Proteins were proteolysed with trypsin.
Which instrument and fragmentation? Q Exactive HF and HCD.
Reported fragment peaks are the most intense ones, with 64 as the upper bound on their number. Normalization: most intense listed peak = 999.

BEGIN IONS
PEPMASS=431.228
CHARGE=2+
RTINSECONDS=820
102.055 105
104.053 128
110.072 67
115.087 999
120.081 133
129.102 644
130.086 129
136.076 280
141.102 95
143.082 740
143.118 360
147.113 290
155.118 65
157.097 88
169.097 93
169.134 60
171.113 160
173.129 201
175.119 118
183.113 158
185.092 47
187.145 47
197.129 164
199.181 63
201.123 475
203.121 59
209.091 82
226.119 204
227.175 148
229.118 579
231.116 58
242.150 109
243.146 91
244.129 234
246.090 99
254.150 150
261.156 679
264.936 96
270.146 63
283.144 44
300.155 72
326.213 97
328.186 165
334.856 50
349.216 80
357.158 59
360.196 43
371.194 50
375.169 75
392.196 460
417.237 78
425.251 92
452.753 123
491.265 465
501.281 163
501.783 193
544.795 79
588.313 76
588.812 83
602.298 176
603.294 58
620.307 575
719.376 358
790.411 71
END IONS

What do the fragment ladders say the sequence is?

The 2+ precursor at m/z 431.228 corresponds to a neutral mass of 860.441 Da.

y-ion series, C-terminus onward, starting at 19.018 (water plus a proton):
y1 147.113: +128.095 = K
y2 261.156: +114.043 = N
y3 392.196: +131.040 = M
y4 491.265: +99.069 = V
y5 620.307: +129.042 = E
y6 719.376: +99.069 = V
y7 790.411: +71.035 = A
MH+ exceeds the last y ion by 71.04, corresponding to A

b fragments, read from the N-terminus, starting with one proton (1.007):
b2 143.082: +142.075 = tentatively A + A
b3 242.150: +99.068 = V
b4 371.194: +129.044 = E

The spectrum is assigned to AAVEVMNK, calculated mass 860.443 Da.

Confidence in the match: high, 99%
Assigned peaks:
a(2)	115.09
b(2)	143.08
y(2)	261.16
y(1)-H2O	129.10
internal VE	229.12
y(5)	620.31
internal VE-CO	201.12
y(4)	491.27
y(3)	392.20
internal AV-CO	143.12
y(6)	719.38
y(1)	147.11
y(2)-NH3	244.13
y(5)-H2O	602.30
internal VEV	328.19
internal AV	171.11
y(1)-NH3	130.09
immonium M	104.05
b(3)	242.15
immonium E	102.06
internal MN	246.09
y(2)-H2O	243.15
y(3)-NH3	375.17
internal AVE	300.16
y(7)	790.41
internal VM-CO	203.12
internal VM	231.12
b(4)	371.19
y(6) 2+	360.20